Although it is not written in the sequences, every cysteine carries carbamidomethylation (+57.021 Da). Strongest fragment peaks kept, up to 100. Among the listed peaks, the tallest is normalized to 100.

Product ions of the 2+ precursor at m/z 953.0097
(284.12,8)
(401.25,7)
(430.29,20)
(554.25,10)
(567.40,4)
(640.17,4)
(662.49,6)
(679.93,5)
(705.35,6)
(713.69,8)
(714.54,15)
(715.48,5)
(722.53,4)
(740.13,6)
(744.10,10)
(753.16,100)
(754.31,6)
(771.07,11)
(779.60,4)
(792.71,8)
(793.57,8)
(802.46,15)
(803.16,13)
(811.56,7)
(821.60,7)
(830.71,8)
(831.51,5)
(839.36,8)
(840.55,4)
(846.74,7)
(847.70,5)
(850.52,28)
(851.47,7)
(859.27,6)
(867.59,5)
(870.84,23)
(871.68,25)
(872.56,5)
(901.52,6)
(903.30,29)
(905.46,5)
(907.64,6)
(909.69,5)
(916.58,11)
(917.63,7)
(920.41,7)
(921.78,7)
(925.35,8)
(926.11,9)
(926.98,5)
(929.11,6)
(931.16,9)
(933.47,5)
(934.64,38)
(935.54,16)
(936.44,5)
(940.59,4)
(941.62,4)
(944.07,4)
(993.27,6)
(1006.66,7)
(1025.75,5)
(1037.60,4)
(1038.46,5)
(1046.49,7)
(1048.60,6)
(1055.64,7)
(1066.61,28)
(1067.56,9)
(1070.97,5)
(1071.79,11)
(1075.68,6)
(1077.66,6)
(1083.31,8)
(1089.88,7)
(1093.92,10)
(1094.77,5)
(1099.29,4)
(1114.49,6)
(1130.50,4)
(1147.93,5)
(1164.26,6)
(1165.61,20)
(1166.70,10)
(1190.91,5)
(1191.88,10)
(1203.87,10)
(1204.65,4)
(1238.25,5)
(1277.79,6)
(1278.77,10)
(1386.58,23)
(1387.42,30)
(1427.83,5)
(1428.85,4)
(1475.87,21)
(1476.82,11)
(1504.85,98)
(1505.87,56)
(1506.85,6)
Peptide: STIVPELVDTPWHPSVK
Estimated confidence: 99%
PTMs: none | Molecular formula: C88H137N21O26 | Monoisotopic mass: 1904.0044 Da | Matched intensity: 46% | Bonds covered: 9 of 16 | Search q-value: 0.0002 | Protein: Amine oxidase (CHLRE_13g572750v5, A0A2K3CZT6) | Position in protein: 637-653
Explained peaks:
b3-H2O 284.12
b4 401.25
y4 430.29
y5 567.40
b7-H2O 722.53
y13-H2O(2+) 744.10
y13(2+) 753.16
y14(2+) 802.46
a8 811.56
b8-H2O 821.60
b15(2+) 830.71
y7 850.52
y7 iso1 851.47
y8-H2O 933.47
prec-H2O(2+) 944.07
b10-H2O 1037.60
y9-H2O 1048.60
b10 1055.64
y9 1066.61
y9 iso1 1067.56
y10 1165.61
y10 iso1 1166.70
y11 1278.77
b13 1475.87
b13 iso1 1476.82
y13 1504.85
y13 iso1 1505.87

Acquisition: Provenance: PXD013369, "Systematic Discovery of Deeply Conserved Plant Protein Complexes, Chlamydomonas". Source organism: Chlamydomonas reinhardtii. The sample: run type: fraction series; strain: UTEX 2337 (cell wall-less); material: whole cells; extract: nuclear extract (CelLytic PN kit); method: size exclusion fractionation (BioSep-SEC-s4000), Orbitrap Fusion; fraction: 27. The proteins underwent trypsin digestion. Low-resolution MS/MS; allow 0.5 m/z on fragment masses.